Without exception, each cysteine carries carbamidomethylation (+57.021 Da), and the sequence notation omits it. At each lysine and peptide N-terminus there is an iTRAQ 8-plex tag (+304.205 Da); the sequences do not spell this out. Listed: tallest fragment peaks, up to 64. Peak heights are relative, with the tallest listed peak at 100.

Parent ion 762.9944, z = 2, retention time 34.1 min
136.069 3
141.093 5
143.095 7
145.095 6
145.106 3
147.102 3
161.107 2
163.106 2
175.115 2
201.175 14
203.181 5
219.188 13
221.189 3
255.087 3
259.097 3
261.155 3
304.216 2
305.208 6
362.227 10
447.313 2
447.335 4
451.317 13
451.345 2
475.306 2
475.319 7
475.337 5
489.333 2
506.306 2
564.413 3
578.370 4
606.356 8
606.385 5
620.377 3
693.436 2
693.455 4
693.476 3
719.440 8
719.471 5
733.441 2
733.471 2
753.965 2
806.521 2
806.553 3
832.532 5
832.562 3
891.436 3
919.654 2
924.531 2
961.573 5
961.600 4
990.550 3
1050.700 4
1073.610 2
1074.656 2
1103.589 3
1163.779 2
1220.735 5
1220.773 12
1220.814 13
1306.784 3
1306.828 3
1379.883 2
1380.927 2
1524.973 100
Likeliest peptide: GIMLIELK (99%)
Modifications: only the fixed ones
Mass error: +11.3 ppm
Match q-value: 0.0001
Measured neutral mass: 1523.974 Da
Stretches of unproven order: none
Peak labels: 451.32 y1+, 564.41 y2+, 693.44 y3+, 806.52 y4+, 362.23 b1+, 475.32 b2+, 606.36 b3+, 719.44 b4+, 832.53 b5+, 961.57 b6+, 1074.66 b7+, 578.37 a3+

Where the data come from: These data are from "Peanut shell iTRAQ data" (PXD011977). The biological material was derived from Arachis hypogaea. Recorded for this sample: run type: fraction series; material: shell; extract: high-pH reversed-phase peptide fraction; itraq channels: mixed treatment conditions. Proteins were digested with trypsin. Instrument | TripleTOF 5600.